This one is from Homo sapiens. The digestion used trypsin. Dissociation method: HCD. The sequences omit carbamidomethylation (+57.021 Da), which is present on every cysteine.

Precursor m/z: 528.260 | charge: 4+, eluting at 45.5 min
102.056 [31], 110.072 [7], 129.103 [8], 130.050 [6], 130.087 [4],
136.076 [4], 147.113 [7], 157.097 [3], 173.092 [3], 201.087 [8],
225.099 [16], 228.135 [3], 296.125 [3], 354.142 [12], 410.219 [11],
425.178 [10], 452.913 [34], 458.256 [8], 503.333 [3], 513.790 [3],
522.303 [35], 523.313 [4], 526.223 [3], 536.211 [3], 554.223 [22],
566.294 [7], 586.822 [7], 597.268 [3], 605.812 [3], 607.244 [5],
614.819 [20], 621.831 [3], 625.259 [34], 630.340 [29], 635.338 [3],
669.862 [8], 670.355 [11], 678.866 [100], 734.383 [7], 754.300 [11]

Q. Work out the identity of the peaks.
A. {"678.866": "y12^2", "522.303": "y9^2", "625.259": "b6", "452.913": "y12^3", "102.056": "E immonium", "630.340": "y11^2", "554.223": "b5", "225.099": "b2", "354.142": "b3", "754.300": "b7", "670.355": "y12-NH3^2", "425.178": "b4", "201.087": "internal-EA", "129.103": "y1-H2O", "669.862": "y12-H2O^2", "586.822": "y10^2", "147.113": "y1", "734.383": "y13-H2O^2", "110.072": "H immonium", "607.244": "b6-H2O", "130.087": "y1-NH3", "526.223": "a5", "173.092": "internal-EA-CO", "536.211": "b5-H2O", "621.831": "y11-NH3^2", "597.268": "a6", "503.333": "y4", "513.790": "y9-NH3^2"}

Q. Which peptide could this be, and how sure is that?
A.
1. SHEAEAEPSEPRSAEVTRK: confident, 99%